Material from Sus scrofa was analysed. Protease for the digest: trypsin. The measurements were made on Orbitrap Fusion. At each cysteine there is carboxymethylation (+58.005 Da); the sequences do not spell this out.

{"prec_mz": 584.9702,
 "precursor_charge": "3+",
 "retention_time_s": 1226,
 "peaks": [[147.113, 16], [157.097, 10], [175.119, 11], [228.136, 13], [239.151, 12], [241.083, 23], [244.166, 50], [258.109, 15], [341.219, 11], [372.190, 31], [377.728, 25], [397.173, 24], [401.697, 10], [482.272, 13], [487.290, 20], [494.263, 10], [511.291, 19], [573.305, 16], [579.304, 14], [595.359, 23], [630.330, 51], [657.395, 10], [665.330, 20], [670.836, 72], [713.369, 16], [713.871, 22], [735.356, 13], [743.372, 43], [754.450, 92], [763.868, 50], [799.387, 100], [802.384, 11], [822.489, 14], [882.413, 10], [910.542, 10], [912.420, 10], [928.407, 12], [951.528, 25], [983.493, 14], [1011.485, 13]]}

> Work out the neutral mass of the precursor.
1751.889 Da, the result of (m/z minus 1.00728) times 3.

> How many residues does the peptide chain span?
15 amino acid residues.

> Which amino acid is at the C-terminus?
Lysine, written K.

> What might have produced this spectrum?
{"VRPEIINEHGNPSYK": "99%"}

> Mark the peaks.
{"630.330": "b11²⁺", "951.528": "b8", "595.359": "b5", "713.871": "b13-NH3²⁺", "665.330": "y6", "147.113": "y1", "573.305": "b10²⁺", "713.369": "b13-H2O²⁺", "822.489": "b7", "579.304": "prec-NH3³⁺", "482.272": "b4", "239.151": "b2-NH3", "341.219": "internal IIN", "802.384": "y7", "494.263": "y4", "401.697": "y7²⁺"}

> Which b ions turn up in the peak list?
b4, b5, b7, b8, b10 and b11.

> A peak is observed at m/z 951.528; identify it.
The ion b8 accounts for m/z 951.528: the first 8 residues (VRPEIINE), charge 1+.